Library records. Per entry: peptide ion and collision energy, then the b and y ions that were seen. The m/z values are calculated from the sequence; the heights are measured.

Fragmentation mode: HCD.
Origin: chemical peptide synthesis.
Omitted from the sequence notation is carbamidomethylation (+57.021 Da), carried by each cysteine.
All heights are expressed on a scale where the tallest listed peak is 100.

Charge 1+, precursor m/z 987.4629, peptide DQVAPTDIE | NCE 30
[148.060, 2] <y1>; [244.093, 68] <b2>
[261.145, 5] <y2>; [343.161, 59] <b3>
[376.171, 5] <y3>; [414.198, 19] <b4>
[477.219, 5] <y4>; [574.272, 100] <y5>
[645.309, 23] <y6>; [840.410, 2] <b8>

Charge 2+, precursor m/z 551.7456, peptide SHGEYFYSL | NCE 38
[110.071, 20] <immonium H>; [132.102, 82] <y1>
[219.134, 100] <y2>; [225.098, 80] <b2>
[282.120, 27] <b3>; [411.162, 65] <b4>
[574.226, 76] <b5>; [721.294, 72] <b6>
[884.357, 8] <b7>

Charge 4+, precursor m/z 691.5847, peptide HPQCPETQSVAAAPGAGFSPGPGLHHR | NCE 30
[175.119, 5] <y1>; [235.119, 3] <b2>
[312.178, 5] <y2>; [358.701, 1] <y6²⁺>
[363.178, 1] <b3>; [375.155, 2] <b6²⁺>
[387.212, 1] <y7²⁺>; [425.679, 4] <b7²⁺>
[435.738, 7] <y8²⁺>; [449.237, 4] <y3>
[462.906, 17] <y14³⁺>; [479.254, 3] <y9²⁺>
[486.585, 3] <y15³⁺>; [489.709, 3] <b8²⁺>
[523.208, 9] <b4>; [533.225, 15] <b9²⁺>
[581.299, 4] <y11²⁺>; [582.759, 5] <b10²⁺>
[616.818, 3] <y12²⁺>; [618.277, 15] <b11²⁺>
[645.329, 7] <y13²⁺>; [653.796, 3] <b12²⁺>
[693.855, 100] <y14²⁺>; [716.395, 5] <y6>
[729.373, 15] <y15²⁺>; [749.304, 8] <b6>
[764.892, 13] <y16²⁺>; [773.417, 4] <y7>
[800.411, 30] <y17²⁺>; [849.945, 5] <y18²⁺>
[850.351, 4] <b7>; [870.469, 24] <y8>
[893.461, 6] <y19²⁺>; [957.501, 11] <y9>
[978.410, 5] <b8>; [1065.442, 5] <b9>
[1104.570, 2] <y10>; [1161.591, 4] <y11>
[1164.510, 2] <b10>; [1289.650, 2] <y13>
[1377.622, 2] <b13>; [1386.703, 3] <y14>

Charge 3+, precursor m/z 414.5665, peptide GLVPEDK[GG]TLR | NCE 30
[171.113, 19] <b2>; [175.119, 8] <y1>
[270.181, 4] <b3>; [288.203, 4] <y2>
[389.251, 6] <y3>; [477.748, 5] <b8²⁺>
[486.759, 100] <y7²⁺>; [536.293, 5] <y8²⁺>
[631.389, 8] <y4>; [746.416, 21] <y5>
[875.458, 25] <y6>; [972.511, 4] <y7>

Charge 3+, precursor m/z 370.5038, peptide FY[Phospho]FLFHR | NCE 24
[156.593, 18] <y2²⁺>; [175.119, 34] <y1>
[230.127, 15] <y3²⁺>; [286.669, 8] <y4²⁺>
[312.178, 98] <y2>; [360.203, 23] <y5²⁺>
[391.105, 79] <b2>; [459.246, 98] <y3>
[481.718, 100] <y6²⁺>; [538.174, 79] <b3>
[572.330, 41] <y4>; [651.258, 20] <b4>
[719.399, 6] <y5>

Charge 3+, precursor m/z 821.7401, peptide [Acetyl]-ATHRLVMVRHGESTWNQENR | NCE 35
[175.119, 58] <y1>; [215.103, 6] <b2>
[289.162, 100] <y2>; [352.162, 12] <b3>
[360.711, 16] <b6²⁺>; [418.204, 7] <y3>
[426.231, 17] <b7²⁺>; [508.263, 22] <b4>
[546.263, 8] <y4>; [553.816, 56] <b9²⁺>
[621.347, 13] <b5>; [660.306, 25] <y5>
[679.298, 21] <y11²⁺>; [715.378, 31] <b12²⁺>
[720.415, 21] <b6>; [806.882, 13] <y13²⁺>
[809.418, 16] <b14²⁺>; [846.385, 22] <y6>
[851.456, 17] <b7>; [872.403, 23] <y14²⁺>
[902.457, 19] <b15²⁺>; [921.937, 38] <y15²⁺>
[947.433, 28] <y7>; [950.524, 27] <b8>
[959.479, 40] <b16²⁺>; [978.479, 77] <y16²⁺>
[1023.508, 15] <b17²⁺>; [1034.465, 48] <y8>
[1088.029, 36] <b18²⁺>; [1145.051, 24] <b19²⁺>
[1163.508, 13] <y9>; [1220.529, 52] <y10>
[1357.588, 31] <y11>

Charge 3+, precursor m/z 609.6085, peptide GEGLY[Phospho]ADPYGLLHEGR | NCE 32
[175.119, 2] <y1>; [187.071, 15] <b2>
[232.140, 10] <y2>; [244.093, 20] <b3>
[249.625, 9] <y4²⁺>; [306.167, 5] <y5²⁺>
[357.177, 3] <b4>; [361.183, 13] <y3>
[362.709, 2] <y6²⁺>; [391.219, 9] <y7²⁺>
[472.751, 7] <y8²⁺>; [498.242, 39] <y4>
[521.277, 100] <y9²⁺>; [578.791, 21] <y10²⁺>
[600.207, 14] <b5>; [611.326, 32] <y5>
[614.309, 16] <y11²⁺>; [724.410, 8] <y6>
[735.824, 42] <y12²⁺>; [781.432, 40] <y7>
[786.271, 4] <b7>; [792.366, 3] <y13²⁺>
[820.877, 9] <y14²⁺>; [883.323, 1] <b8>
[944.495, 13] <y8>; [1041.548, 25] <y9>
[1103.408, 2] <b10>; [1156.575, 4] <y10>
[1227.612, 2] <y11>

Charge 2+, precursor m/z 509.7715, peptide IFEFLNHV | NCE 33
[118.086, 11] <y1>; [255.145, 100] <y2>
[261.160, 60] <b2>; [369.188, 61] <y3>
[390.202, 13] <b3>; [482.272, 34] <y4>
[629.341, 80] <y5>; [758.383, 95] <y6>
[905.452, 69] <y7>